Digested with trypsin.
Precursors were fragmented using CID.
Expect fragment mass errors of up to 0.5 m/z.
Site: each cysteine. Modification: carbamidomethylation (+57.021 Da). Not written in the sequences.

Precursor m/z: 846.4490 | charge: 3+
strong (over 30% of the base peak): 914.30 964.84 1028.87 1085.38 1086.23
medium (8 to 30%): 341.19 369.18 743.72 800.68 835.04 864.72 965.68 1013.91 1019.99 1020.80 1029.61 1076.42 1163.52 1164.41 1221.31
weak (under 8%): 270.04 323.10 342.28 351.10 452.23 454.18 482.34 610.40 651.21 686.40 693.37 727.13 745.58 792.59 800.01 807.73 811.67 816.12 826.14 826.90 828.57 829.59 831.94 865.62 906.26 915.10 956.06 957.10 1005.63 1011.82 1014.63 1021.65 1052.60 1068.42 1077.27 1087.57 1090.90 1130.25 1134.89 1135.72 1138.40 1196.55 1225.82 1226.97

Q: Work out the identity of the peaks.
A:
| m/z | ion |
|---|---|
| 745.58 | y7 |
| 743.72 | y15++ |
| 800.01 | y16++ |
| 864.72 | y17++ |
| 914.30 | y18++ |
| 964.84 | y19++ |
| 1028.87 | y20++ |
| 1085.38 | y21++ |
| 1134.89 | y22++ |
| 1163.52 | y23++ |
| 270.04 | b3 |
| 369.18 | b4 |
| 482.34 | b5 |
| 1052.60 | b10 |
| 351.10 | b4-H2O |
| 693.37 | b7-H2O |
| 341.19 | a4 |
| 1019.99 | y20-NH3++ or y20-H2O++ |
| 1076.42 | y21-H2O++ or y21-NH3++ |

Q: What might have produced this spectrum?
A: {"PDGVIQTVEINAGGIGRDASNLVNK": 0.99}

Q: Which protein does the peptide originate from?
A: Alkyl hydroperoxide reductase C (ahpC, P80239), residues 127 to 151.

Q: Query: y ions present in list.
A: y7, y15, y16, y17, y18, y19, y20, y21, y22 and y23.

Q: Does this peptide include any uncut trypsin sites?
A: The number of missed sites is 1: after R17.

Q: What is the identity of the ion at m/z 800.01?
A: Assignment for m/z 800.01: y16++, i.e. the last 16 residues (INAGGIGRDASNLVNK), charge 2+.